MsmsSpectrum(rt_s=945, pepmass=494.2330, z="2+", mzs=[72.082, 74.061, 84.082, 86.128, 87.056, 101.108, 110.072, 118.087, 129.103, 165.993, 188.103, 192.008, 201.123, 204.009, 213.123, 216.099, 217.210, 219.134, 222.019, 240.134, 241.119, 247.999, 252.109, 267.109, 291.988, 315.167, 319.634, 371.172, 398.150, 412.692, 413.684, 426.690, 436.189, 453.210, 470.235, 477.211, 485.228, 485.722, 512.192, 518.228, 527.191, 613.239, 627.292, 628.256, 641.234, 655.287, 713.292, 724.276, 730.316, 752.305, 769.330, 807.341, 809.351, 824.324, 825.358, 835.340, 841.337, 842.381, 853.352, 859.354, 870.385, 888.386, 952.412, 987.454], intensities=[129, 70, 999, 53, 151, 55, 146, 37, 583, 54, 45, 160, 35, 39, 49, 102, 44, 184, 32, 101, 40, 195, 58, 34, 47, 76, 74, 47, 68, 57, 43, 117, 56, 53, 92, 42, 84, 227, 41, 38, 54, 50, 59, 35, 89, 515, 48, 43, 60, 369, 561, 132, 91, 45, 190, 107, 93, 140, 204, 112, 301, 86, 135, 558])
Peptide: KEMEHNTV - very strong, 99%
Modified residues: none
Calculated monoisotopic mass: 986.4491 Da
Precursor error: +2.3 ppm
Matched intensity: 72%
Bonds covered: 6 of 7
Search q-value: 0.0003
Observed mass: 986.451 Da
Assignments: Imm-K-17 84.082, b6 769.330, precursor 987.454, b5 655.287, b6-17 752.305, b7 870.385, precursor-17^2 485.722, b7-17 853.352, y2 219.134, Imm-N 87.056, Imm-H 110.072, a7 842.381, Imm-V 72.082, b7-18^2 426.690, y7 859.354, NT internal 216.099, b2-18 240.134, y7-18 841.337, y4 470.235, precursor-18^2 485.228, y3-18 315.167, b5-17^2 319.634, Imm-T 74.061, MEH internal 398.150, y6 730.316, a5 627.292, HN internal 252.109, a1 101.108, EMEH internal 527.191, y4-17 453.210, y6-17 713.292, b3-18 371.172, NT-28 internal 188.103, MEHN internal 512.192, b2-17 241.119, b4 518.228, y1 118.087, y2-18 201.123, EH internal 267.109

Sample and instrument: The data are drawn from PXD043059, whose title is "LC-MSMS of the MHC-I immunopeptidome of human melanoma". Species: Homo sapiens. Conditions of this sample: extract: MHC class I immunoprecipitated peptides. No digest: the peptides were measured without adding a protease. Run on orbitrap.